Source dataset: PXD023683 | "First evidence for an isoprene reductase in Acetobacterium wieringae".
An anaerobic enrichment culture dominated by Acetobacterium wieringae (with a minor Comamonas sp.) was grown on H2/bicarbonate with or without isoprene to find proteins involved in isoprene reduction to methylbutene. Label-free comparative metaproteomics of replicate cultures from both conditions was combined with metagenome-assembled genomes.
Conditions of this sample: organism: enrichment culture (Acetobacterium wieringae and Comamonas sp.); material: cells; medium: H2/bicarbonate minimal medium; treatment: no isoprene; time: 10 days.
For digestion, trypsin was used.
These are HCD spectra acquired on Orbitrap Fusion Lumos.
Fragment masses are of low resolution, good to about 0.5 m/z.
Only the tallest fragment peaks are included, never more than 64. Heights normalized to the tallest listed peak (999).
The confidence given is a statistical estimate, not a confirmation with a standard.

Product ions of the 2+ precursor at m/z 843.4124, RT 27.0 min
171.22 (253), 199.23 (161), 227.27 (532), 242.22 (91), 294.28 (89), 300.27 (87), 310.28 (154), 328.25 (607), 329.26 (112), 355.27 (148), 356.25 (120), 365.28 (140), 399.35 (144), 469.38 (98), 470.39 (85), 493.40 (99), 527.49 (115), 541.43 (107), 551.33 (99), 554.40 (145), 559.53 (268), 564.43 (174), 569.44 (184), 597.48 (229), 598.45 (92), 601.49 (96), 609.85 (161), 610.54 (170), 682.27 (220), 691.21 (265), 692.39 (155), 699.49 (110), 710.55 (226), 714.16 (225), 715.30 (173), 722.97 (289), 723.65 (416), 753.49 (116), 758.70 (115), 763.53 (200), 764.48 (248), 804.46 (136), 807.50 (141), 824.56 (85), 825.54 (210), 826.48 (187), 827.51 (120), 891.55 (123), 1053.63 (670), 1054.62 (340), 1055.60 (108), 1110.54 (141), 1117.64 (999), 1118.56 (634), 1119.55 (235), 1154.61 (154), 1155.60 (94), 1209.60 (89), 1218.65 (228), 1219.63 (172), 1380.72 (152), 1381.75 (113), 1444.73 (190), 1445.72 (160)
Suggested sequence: GLAPETPEQAQAQAM[Oxidation]K
Certainty: high, 99%
Chemical formula: C70H116N20O26S
Calculated mass: 1684.8090 Da
Error: +0.7 ppm
Explained intensity: 37%
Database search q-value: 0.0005
Peak annotations:
| m/z | ion |
|---|---|
| 171.22 | b2 |
| 242.22 | b3 |
| 294.28 | y2 |
| 365.28 | y3 |
| 493.40 | y4 |
| 541.43 | a6 |
| 551.33 | b6-H2O |
| 559.53 | y10²⁺ |
| 564.43 | y5 |
| 569.44 | b6 |
| 609.85 | y11²⁺ |
| 722.97 | y13²⁺ |
| 758.70 | y14²⁺ |
| 763.53 | y7 |
| 891.55 | y8 |
| 1117.64 | y10 |
| 1118.56 | y10 M+1 |
| 1218.65 | y11 |
| 1219.63 | y11 M+1 |
| 1444.73 | y13 |
| 1445.72 | y13 M+1 |